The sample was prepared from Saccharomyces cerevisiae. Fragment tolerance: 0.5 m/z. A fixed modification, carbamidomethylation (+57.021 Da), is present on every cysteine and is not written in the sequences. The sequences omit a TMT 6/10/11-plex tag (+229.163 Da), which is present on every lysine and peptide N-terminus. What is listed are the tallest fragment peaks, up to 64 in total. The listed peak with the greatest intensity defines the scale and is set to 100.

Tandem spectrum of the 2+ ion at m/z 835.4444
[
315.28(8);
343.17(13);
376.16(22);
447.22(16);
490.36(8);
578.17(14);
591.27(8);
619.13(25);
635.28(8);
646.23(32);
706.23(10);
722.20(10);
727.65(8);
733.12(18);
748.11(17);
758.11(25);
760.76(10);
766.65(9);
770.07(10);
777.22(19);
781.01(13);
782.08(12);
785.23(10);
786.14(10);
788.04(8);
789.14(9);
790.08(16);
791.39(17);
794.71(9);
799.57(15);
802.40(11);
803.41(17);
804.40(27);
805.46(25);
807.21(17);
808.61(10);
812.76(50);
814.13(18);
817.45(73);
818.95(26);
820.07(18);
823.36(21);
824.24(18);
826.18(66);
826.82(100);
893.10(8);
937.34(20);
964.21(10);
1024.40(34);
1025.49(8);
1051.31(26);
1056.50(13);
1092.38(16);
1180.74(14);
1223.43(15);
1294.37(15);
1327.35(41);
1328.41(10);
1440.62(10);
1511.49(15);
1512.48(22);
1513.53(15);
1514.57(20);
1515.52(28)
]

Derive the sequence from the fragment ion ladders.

From precursor m/z 835.4444 and charge 2+, the neutral mass comes to 1668.874 Da.

Series: y; read from: C-terminus; start: water plus a proton (19.018):
y1 376.16: +357.14 = K(+229.16)
y2 447.22: +71.06 = A
y3 578.17: +130.95 = M
y4 706.23: +128.06 = Q
y5 777.22: +70.99 = A
y6 937.34: +160.12 = C(+57.02)
y7 1051.31: +113.97 = N
y9 1327.35: +276.04 = possibly E + F, or E + M(+15.99), or L/I + Y (order not shown)
Intact peptide (MH+) less the final y ion: 342.53 = L/I with the terminal +229.16

b series, reading in from the N-terminus, initial value a proton (1.007):
b1 343.17: +342.16 = L/I with the terminal +229.16
b2 490.36: +147.19 = F
b3 619.13: +128.77 = E
b4 733.12: +113.99 = N
b5 893.10: +159.98 = C(+57.02)
b6 964.21: +71.11 = A
b7 1092.38: +128.17 = Q
b8 1223.43: +131.05 = M
b9 1294.37: +70.94 = A
Last b ion to whole peptide (MH+, less water): 357.50 = K(+229.16)

The assignment is IFENCAQMAK, and calculation gives its mass as 1668.873 Da. The masses do not tell L from I, so that choice is not read from the ladders.

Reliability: 99%
Explained peaks: [(376.16, "y1"), (447.22, "y2"), (578.17, "y3"), (706.23, "y4"), (777.22, "y5"), (937.34, "y6"), (1051.31, "y7"), (1327.35, "y9"), (343.17, "b1"), (490.36, "b2"), (619.13, "b3"), (733.12, "b4"), (893.10, "b5"), (964.21, "b6"), (1092.38, "b7"), (1223.43, "b8"), (1294.37, "b9"), (591.27, "a3"), (826.18, "p-H2O^2"), (1328.41, "y9+i")]